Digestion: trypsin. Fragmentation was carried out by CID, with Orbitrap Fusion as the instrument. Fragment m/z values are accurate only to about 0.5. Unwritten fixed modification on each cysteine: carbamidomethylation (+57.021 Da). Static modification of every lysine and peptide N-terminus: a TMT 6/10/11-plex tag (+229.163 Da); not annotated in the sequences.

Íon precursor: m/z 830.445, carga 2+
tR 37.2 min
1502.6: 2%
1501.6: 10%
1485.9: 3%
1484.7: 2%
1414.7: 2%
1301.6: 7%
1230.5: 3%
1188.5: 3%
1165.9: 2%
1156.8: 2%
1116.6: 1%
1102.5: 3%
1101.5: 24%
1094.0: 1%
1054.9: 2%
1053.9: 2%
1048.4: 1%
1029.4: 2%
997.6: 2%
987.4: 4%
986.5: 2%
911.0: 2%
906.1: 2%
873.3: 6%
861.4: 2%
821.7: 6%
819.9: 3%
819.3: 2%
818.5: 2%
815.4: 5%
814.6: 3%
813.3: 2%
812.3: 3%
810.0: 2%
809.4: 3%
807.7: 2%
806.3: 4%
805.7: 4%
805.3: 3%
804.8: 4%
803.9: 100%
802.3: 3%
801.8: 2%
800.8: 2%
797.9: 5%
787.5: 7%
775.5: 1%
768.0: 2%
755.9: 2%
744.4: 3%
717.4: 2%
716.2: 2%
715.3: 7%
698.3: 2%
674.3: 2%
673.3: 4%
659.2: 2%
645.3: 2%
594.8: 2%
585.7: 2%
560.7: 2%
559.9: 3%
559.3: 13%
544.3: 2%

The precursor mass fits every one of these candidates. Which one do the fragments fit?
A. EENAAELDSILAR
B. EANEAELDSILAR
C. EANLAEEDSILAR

B, sequence EANEAELDSILAR. Count of matched b and y ions: 13 for A, 15 for B and 12 for C.

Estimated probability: 0.99
Assignments:
ion	m/z
y5	559.3
y7	787.5
y9	987.4
y11	1230.5
b4	673.3
b5	744.4
b6	873.3
b7	986.5
b8	1101.5
b9	1188.5
b8 isotope	1102.5